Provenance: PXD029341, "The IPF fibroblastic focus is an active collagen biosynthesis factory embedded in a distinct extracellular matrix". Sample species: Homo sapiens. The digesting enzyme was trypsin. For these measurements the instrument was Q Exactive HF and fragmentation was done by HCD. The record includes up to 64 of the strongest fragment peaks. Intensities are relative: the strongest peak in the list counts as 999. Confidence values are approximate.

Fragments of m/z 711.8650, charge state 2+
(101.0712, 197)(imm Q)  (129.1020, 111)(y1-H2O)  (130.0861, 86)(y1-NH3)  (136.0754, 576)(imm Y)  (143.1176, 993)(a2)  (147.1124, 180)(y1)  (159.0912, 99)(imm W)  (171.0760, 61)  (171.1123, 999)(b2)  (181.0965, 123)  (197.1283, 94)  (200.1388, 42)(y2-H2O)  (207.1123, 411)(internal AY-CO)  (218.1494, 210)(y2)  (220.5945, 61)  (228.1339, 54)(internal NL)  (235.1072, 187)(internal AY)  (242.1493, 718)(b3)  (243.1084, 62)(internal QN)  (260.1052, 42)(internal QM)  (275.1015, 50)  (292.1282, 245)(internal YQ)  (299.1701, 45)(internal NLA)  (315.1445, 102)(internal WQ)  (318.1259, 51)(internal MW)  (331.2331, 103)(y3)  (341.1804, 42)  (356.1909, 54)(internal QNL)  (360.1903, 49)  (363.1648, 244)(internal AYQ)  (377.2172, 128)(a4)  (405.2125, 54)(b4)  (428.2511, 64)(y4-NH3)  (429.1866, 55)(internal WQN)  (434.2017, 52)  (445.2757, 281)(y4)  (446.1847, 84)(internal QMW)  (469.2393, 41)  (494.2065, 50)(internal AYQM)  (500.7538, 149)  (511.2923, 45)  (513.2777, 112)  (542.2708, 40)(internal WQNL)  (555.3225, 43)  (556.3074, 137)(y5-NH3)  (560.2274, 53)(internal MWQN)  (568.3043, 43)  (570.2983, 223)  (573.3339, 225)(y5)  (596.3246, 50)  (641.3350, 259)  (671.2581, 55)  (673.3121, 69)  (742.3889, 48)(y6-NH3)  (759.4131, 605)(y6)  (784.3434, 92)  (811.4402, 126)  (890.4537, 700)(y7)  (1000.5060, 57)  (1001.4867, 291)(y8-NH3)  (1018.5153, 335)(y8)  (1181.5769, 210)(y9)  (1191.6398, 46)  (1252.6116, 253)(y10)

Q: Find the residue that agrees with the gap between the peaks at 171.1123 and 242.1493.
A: With a residue mass of 71.0371, alanine (A) matches the gap of 71.0370.

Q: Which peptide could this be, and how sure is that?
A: AVAYQMWQNLAK
Reliability: 0.99

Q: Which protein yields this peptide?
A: Marginal zone B- and B1-cell-specific protein (MZB1, Q8WU39), residues 55 to 66.

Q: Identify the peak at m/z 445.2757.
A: mz=445.2757; ion=y4; description=the last 4 residues (NLAK), charge 1+